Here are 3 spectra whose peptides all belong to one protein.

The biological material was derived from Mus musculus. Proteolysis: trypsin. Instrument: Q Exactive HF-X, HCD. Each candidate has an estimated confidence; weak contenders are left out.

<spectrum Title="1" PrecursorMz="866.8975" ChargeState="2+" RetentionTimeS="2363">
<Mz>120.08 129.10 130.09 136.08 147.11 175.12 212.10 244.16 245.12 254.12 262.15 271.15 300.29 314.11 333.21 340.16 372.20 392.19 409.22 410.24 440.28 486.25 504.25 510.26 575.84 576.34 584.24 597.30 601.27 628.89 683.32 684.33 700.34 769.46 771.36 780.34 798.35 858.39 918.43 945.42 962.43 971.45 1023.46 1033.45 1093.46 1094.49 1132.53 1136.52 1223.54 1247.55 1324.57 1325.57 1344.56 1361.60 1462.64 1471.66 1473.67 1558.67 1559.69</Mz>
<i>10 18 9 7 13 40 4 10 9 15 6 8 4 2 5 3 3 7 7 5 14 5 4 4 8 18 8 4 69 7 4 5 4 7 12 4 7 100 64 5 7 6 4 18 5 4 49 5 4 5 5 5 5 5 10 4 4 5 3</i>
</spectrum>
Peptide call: NRTNDVDFSSSTFSR, probability 99%
Peak identities:
175.12 → y1 +R
262.15 → y2 +S
409.22 → y3 +F
510.26 → y4 +T
597.30 → y5 +S
684.33 → y6 +S
771.36 → y7 +S
918.43 → y8 +F
1033.45 → y9 +D
1132.53 → y10 +V
1247.55 → y11 +D
1361.60 → y12 +N
1462.64 → y13 +T
271.15 → b2 +NR
372.20 → b3 +T
486.25 → b4 +N
601.27 → b5 +D
700.34 → b6 +V
962.43 → b8 +DF
1223.54 → b11 +SSS
1324.57 → b12 +T
1471.66 → b13 +F
1558.67 → b14 +S
245.12 → y2-NH3
392.19 → y3-NH3
1344.56 → y12-NH3
254.12 → b2-NH3
584.24 → b5-NH3
683.32 → b6-NH3
798.35 → b7-NH3
945.42 → b8-NH3
858.39 → p-NH3²⁺
120.08 → immonium F
1325.57 → b12 isotope

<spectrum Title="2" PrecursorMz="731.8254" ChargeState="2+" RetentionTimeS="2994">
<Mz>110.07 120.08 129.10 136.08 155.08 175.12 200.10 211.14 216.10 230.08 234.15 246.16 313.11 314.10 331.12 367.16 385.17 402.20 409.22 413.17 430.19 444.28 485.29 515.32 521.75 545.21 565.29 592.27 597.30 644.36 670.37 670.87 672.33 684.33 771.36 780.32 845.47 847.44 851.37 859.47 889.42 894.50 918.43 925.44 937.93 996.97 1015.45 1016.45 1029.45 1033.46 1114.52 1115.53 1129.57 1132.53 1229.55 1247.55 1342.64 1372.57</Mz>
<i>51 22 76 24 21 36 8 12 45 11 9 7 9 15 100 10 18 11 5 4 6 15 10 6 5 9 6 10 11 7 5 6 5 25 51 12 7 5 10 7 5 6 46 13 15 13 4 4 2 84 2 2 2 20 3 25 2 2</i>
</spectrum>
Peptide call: TNDVDFSSSTFSR, probability 99%
Peak identities:
175.12 → y1 +R
409.22 → y3 +FS
597.30 → y5 +ST
684.33 → y6 +S
771.36 → y7 +S
918.43 → y8 +F
1033.46 → y9 +D
1132.53 → y10 +V
1247.55 → y11 +D
216.10 → b2 +TN
331.12 → b3 +D
430.19 → b4 +V
1015.45 → y9-H2O
1114.52 → y10-H2O
1229.55 → y11-H2O
313.11 → b3-H2O
314.10 → b3-NH3
413.17 → b4-NH3
402.20 → a4
230.08 → internal ND
120.08 → immonium F
1016.45 → y9-H2O isotope
1115.53 → y10-H2O isotope

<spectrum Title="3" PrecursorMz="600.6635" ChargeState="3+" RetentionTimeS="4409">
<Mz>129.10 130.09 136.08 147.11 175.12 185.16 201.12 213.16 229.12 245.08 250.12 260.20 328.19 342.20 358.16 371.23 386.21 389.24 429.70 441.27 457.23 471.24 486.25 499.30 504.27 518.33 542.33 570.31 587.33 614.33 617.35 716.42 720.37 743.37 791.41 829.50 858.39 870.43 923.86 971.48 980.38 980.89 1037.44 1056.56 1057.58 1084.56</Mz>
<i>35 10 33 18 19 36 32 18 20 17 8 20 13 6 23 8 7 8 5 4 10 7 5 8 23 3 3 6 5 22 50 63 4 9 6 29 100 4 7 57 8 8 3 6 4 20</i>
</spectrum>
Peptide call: TRQLDEDLLVLDELK, probability 99%
Peak identities:
147.11 → y1 +K
260.20 → y2 +L
389.24 → y3 +E
504.27 → y4 +D
617.35 → y5 +L
716.42 → y6 +V
829.50 → y7 +L
386.21 → b3 +TRQ
499.30 → b4 +L
614.33 → b5 +D
743.37 → b6 +E
858.39 → b7 +D
429.70 → b7²⁺
971.48 → b8 +L
1084.56 → b9 +L
129.10 → y1-H2O
130.09 → y1-NH3
371.23 → y3-H2O
185.16 → internal LV-CO
201.12 → internal LD-CO
213.16 → internal LV
229.12 → internal LD
245.08 → internal DE
328.19 → internal VLD
342.20 → internal DLL
358.16 → internal LDE
441.27 → internal DLLV
457.23 → internal VLDE

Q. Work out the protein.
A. Zinc finger MYM-type protein 2 (Zmym2, Q9CU65).

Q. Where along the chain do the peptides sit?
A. NRTNDVDFSSSTFSR (148-162), TNDVDFSSSTFSR (150-162), TRQLDEDLLVLDELK (1084-1098).

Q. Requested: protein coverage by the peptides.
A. 2%, that is 30 of 1376 residues.